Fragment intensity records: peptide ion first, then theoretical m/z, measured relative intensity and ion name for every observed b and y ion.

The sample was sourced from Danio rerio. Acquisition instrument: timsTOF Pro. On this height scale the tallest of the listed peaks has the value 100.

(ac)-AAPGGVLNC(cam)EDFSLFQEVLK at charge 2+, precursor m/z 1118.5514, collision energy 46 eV
(260.197 77.5) "y2"
(282.145 29.7) "b3"
(339.166 49.6) "b4"
(359.265 45.9) "y3"
(396.188 38.7) "b5"
(488.308 28.8) "y4"
(495.256 98.2) "b6"
(608.340 58.5) "b7"
(616.366 100.0) "y5"
(722.383 22.5) "b8"
(763.435 92.8) "y6"
(876.519 35.1) "y7"
(882.414 35.1) "b9"
(963.551 39.6) "y8"
(1011.456 8.1) "b10"
(1110.619 20.7) "y9"
(1225.646 8.1) "y10"
(1273.552 26.1) "b12"
(1514.720 10.8) "y12"
(1628.762 8.1) "y13"

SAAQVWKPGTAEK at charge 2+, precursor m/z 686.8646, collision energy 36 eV
(358.172 60.7) "b4"
(457.241 50.6) "b5"
(505.262 27.9) "y5"
(602.314 100.0) "y6"
(730.409 24.0) "y7"
(771.415 29.1) "b7"
(916.489 15.2) "y8"
(1015.557 41.8) "y9"

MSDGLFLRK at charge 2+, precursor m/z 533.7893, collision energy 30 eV
(334.107 11.7) "b3"
(391.128 12.6) "b4"
(416.298 23.3) "y3"
(563.366 100.0) "y4"
(676.450 62.2) "y5"
(733.472 35.0) "y6"
(848.499 29.1) "y7"
(935.531 51.5) "y8"

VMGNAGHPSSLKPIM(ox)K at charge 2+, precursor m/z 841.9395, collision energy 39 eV
(231.116 1.2) "b2"
(288.138 1.5) "b3"
(294.148 27.0) "y2"
(402.181 13.4) "b4"
(407.232 3.0) "y3"
(473.218 16.2) "b5"
(504.285 76.1) "y4"
(530.239 10.9) "b6"
(632.380 12.8) "y5"
(667.298 100.0) "b7"
(745.464 9.7) "y6"
(764.351 6.6) "b8"
(832.496 9.6) "y7"
(851.383 7.0) "b9"
(919.528 7.0) "y8"
(938.415 1.5) "b10"
(1016.581 54.4) "y9"
(1051.499 10.5) "b11"
(1153.640 10.0) "y10"
(1179.594 23.4) "b12"
(1210.661 7.4) "y11"
(1276.647 3.8) "b13"
(1281.698 2.7) "y12"
(1389.731 1.2) "b14"

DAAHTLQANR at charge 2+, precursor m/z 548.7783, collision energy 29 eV
(289.162 10.3) "y2"
(360.199 20.0) "y3"
(395.167 27.7) "b4"
(488.258 18.7) "y4"
(496.215 38.1) "b5"
(601.342 32.9) "y5"
(609.299 5.8) "b6"
(702.389 100.0) "y6"
(737.358 5.8) "b7"
(808.395 7.7) "b8"
(839.448 27.7) "y7"
(910.485 28.4) "y8"
(922.438 5.8) "b9"

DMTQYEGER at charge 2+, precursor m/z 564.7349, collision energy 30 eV
(247.075 43.4) "b2"
(348.122 32.9) "b3"
(361.183 27.6) "y3"
(476.181 43.4) "b4"
(490.226 80.3) "y4"
(653.289 100.0) "y5"
(781.348 73.7) "y6"
(882.395 67.1) "y7"

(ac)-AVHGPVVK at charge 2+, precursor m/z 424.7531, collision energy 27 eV
(246.181 11.2) "y2"
(345.250 62.5) "y3"
(350.182 100.0) "b3"
(407.204 56.2) "b4"
(442.302 37.5) "y4"
(499.324 70.0) "y5"
(504.257 45.0) "b5"
(603.325 15.0) "b6"
(636.383 38.7) "y6"
(702.393 40.0) "b7"
(735.451 66.3) "y7"

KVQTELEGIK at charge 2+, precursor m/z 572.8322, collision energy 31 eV
(317.218 92.6) "y3"
(356.229 100.0) "b3"
(446.261 63.1) "y4"
(457.277 37.9) "b4"
(559.345 73.7) "y5"
(586.320 24.2) "b5"
(688.388 46.3) "y6"
(699.404 38.9) "b6"
(789.435 27.4) "y7"
(828.446 9.5) "b7"
(885.468 44.2) "b8"
(917.494 77.9) "y8"
(998.552 69.5) "b9"
(1016.562 31.6) "y9"

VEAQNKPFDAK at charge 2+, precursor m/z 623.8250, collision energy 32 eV
(218.150 75.5) "y2"
(229.118 100.0) "b2"
(300.155 77.5) "b3"
(333.177 49.0) "y3"
(428.214 95.9) "b4"
(480.245 20.4) "y4"
(542.257 81.6) "b5"
(577.298 46.9) "y5"
(670.352 18.4) "b6"
(705.393 49.0) "y6"
(819.436 95.9) "y7"
(914.473 26.5) "b8"
(947.495 34.7) "y8"
(1018.532 40.8) "y9"
(1029.500 20.4) "b9"